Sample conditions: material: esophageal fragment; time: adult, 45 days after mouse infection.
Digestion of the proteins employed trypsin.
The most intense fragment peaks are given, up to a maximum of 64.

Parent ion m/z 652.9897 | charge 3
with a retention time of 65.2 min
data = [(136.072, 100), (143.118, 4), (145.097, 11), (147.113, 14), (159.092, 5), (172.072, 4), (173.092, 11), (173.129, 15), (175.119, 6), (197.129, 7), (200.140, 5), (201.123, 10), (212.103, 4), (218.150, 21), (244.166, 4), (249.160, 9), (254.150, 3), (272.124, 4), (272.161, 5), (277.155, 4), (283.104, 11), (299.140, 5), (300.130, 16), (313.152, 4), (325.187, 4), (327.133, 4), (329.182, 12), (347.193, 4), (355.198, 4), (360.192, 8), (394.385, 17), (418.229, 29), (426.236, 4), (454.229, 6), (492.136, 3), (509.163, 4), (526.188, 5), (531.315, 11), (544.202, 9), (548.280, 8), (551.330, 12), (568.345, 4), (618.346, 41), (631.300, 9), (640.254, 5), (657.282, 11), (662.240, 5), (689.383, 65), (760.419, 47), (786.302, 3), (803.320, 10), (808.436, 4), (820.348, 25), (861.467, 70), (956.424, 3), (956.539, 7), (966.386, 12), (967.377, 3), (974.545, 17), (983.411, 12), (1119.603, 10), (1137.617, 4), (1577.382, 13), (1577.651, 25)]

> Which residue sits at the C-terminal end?
That is lysine (K).

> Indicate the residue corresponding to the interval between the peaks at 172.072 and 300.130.
That is a gap of 128.058, so it matches glutamine (Q) (residue mass 128.059).

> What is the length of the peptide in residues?
It contains 18 residues.

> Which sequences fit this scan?
NGQEDIYYLTAASIAEAK (confidence 0.99)

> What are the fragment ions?
861.467 [y9+], 689.383 [y7+], 760.419 [y8+], 618.346 [y6+], 418.229 [y4+], 820.348 [b7+], 218.150 [y2+], 974.545 [y10+], 300.130 [b3+], 147.113 [y1+], 966.386 [b8-NH3+], 983.411 [b8+], 329.182 [y3-H2O+], 531.315 [y5+], 173.092 [internal TA], 145.097 [internal TA-CO], 283.104 [b3-NH3+], 657.282 [b6+], 201.123 [y2-NH3+], 803.320 [b7-NH3+], 1119.603 [y11-H2O+], 544.202 [b5+], 249.160 [internal IY-CO], 956.539 [y10-H2O+], 526.188 [b5-H2O+], 640.254 [b6-NH3+], 299.140 [internal YY-CO], 200.140 [y2-H2O+], 272.161 [internal ASI], 347.193 [y3+], 277.155 [internal IY], 327.133 [internal YY], 172.072 [b2+], 1137.617 [y11+], 272.124 [internal AEA], 254.150 [internal ASI-H2O]

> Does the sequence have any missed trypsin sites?
No, none.

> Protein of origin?
HATPase_c domain-containing protein (A0A5K4FAB9), residues 525 to 542; the same sequence is also encoded elsewhere (other genes: 2).

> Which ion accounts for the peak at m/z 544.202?
The identity of the m/z 544.202 peak is b5+: the first 5 residues (NGQED), charge 1+.